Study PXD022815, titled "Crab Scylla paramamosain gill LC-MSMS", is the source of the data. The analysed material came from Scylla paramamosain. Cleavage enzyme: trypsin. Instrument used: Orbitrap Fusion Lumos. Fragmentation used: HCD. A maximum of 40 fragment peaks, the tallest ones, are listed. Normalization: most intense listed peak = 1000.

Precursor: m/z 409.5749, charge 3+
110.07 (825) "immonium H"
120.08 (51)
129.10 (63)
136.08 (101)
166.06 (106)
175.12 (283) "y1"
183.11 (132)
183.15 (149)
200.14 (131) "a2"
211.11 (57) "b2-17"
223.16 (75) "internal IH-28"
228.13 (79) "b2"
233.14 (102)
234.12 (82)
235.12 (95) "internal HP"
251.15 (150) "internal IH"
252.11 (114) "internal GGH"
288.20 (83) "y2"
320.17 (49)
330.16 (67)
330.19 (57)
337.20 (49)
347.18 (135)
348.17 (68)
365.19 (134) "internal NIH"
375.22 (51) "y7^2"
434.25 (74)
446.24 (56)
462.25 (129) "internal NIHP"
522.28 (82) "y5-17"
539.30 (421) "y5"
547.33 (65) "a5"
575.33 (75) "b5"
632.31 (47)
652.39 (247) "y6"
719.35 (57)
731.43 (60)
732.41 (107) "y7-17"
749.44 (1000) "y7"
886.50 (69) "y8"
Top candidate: LNIHPIGGHLR, 0.99
Molecular formula: C55H91N19O13
Monoisotopic mass: 1225.7044 Da
Explained intensity: 74%
Cleavages seen: 7 of 10
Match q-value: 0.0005
Taxon: Scylla paramamosain
Specificity: one end was not made by the enzyme
Residues whose order the peaks leave open: L1-N2, G7-H9